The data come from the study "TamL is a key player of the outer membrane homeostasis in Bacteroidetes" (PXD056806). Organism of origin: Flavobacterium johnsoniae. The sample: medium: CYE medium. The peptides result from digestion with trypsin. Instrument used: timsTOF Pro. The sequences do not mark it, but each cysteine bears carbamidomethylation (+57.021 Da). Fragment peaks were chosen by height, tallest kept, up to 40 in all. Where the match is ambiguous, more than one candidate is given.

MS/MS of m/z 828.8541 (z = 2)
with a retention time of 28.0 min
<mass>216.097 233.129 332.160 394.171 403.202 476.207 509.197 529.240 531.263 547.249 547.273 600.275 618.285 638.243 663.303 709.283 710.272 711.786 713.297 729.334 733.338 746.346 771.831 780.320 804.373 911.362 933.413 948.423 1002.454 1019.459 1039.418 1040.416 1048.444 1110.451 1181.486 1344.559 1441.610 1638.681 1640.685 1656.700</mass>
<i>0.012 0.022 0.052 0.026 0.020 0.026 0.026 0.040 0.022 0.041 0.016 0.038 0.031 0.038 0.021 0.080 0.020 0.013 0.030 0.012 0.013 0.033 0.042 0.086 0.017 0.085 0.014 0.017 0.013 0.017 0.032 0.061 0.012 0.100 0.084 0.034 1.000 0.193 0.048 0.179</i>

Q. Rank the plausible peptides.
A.
  NTPYAAQMAAEDCSK (0.99)

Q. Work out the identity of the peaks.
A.
m/z 1441.610: y13
m/z 1656.700: p
m/z 1110.451: y10
m/z 780.320: y7
m/z 911.362: y8
m/z 1181.486: y11
m/z 709.283: y6
m/z 332.160: int(PYA)
m/z 771.831: y14^2+
m/z 547.249: b5
m/z 529.240: b5-H2O
m/z 600.275: b6-H2O
m/z 638.243: y5
m/z 1344.559: y12
m/z 746.346: b7
m/z 1039.418: y9
m/z 618.285: b6
m/z 394.171: y3
m/z 509.197: y4
m/z 476.207: b4
m/z 1019.459: b10
m/z 948.423: b9
m/z 216.097: b2

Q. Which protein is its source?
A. Small ribosomal subunit protein uS11 (rpsK, A5FN17), residues 56 to 70.

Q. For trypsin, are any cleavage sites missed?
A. There are none.

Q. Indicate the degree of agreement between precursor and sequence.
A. The calculated m/z is 828.8533, so the error is +1.0 ppm.

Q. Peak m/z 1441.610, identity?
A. The peak at m/z 1441.610 comes from y13, that is, the last 13 residues (PYAAQMAAEDCSK), charge 1+.